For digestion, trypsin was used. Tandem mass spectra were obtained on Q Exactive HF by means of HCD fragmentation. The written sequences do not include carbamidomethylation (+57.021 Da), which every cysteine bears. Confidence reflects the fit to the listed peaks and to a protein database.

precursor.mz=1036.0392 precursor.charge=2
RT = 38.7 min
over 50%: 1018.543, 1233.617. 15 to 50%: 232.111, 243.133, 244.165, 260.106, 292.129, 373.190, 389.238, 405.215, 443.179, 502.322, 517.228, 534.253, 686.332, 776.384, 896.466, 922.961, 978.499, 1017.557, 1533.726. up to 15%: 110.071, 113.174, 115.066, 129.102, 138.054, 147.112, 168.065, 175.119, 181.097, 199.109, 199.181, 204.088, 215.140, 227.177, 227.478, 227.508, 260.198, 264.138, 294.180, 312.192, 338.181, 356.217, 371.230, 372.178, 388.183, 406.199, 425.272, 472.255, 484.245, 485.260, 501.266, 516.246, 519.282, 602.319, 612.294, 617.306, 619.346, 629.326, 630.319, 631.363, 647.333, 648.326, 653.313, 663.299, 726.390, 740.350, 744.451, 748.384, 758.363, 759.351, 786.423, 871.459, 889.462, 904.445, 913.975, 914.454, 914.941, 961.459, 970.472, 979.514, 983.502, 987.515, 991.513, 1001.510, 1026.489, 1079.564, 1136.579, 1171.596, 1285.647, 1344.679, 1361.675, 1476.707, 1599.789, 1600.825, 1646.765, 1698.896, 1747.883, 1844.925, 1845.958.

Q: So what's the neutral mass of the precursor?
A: 2070.064 Da, found by subtracting 1.00728 from the m/z and multiplying the difference by 2.

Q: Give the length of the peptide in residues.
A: It has 19 residues.

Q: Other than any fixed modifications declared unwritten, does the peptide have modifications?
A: No modification to report.

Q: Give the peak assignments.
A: 175.119 y(1), 199.181 a(2), 227.177 b(2), 294.180 internal-LPT-H2O, 312.192 internal-LPT, 338.181 y(2), 405.215 internal-QIY, 425.272 b(4), 612.294 internal-PTLGDQ, 617.306 y(11) 2+, 758.363 y(14)-H2O 2+, 914.454 y(17)-NH3 2+, 922.961 y(17) 2+, 961.459 y(8)-NH3, 978.499 y(8), 979.514 y(18) 2+, 1079.564 y(9), 1136.579 y(10), 1233.617 y(11), 1344.679 y(12)-NH3, 1361.675 y(12), 1476.707 y(13), 1533.726 y(14), 1747.883 y(16), 1844.925 y(17)

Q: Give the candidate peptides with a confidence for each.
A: ILPTLGDQPGTPSQSQIYR [0.99]
Looks chimeric with: CVLVSNLNSTSPIPETDPK [z=2] - 147.112 y(1), 244.165 y(2), 260.106 b(2), 373.190 b(3), 686.332 y(6), 786.423 b(7), 896.466 y(8), 983.502 y(9), 1599.789 y(15)